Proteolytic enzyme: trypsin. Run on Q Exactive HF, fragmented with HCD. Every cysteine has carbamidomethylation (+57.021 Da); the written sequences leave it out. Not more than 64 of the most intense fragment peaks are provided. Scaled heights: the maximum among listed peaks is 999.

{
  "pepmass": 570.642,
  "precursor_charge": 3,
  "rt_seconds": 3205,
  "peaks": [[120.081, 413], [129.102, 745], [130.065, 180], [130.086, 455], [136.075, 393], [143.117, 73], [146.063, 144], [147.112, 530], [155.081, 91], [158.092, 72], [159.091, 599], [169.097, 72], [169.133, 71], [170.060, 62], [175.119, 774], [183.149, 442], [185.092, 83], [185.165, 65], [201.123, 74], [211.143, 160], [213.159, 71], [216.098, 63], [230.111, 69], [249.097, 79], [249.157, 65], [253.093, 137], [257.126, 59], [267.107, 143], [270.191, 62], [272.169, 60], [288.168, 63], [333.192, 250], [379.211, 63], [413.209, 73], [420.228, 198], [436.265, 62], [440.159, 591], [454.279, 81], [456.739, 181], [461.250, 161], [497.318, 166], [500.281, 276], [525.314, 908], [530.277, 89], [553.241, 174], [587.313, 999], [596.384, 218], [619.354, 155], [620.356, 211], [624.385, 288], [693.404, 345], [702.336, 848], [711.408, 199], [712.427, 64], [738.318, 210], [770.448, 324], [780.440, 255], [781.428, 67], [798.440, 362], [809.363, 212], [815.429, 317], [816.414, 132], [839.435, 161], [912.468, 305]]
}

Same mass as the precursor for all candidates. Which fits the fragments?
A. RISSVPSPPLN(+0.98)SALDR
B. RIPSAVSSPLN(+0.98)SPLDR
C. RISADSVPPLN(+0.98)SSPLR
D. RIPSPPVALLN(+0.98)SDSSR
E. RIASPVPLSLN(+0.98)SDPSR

Which one? B, RIPSAVSSPLN(+0.98)SPLDR. Matches (b and y ions) = 3 for A, 13 for B, 2 for C, 3 for D and 4 for E.

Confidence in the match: 0.99
Interpreted peaks: 158.092 = y1-NH3 | 175.119 = y1 | 183.149 = IP-CO internal | 185.092 = PS internal | 211.143 = IP internal | 270.191 = b2 | 436.265 = b4-H2O | 454.279 = b4 | 456.739 = y8++ | 497.318 = a5 | 500.281 = y4 | 525.314 = b5 | 587.313 = y5 | 596.384 = a6 | 624.385 = b6 | 693.404 = b7-H2O | 702.336 = y6 | 711.408 = b7 | 770.448 = a8 | 780.440 = b8-H2O | 781.428 = b8-NH3 | 798.440 = b8 | 815.429 = y7 | 912.468 = y8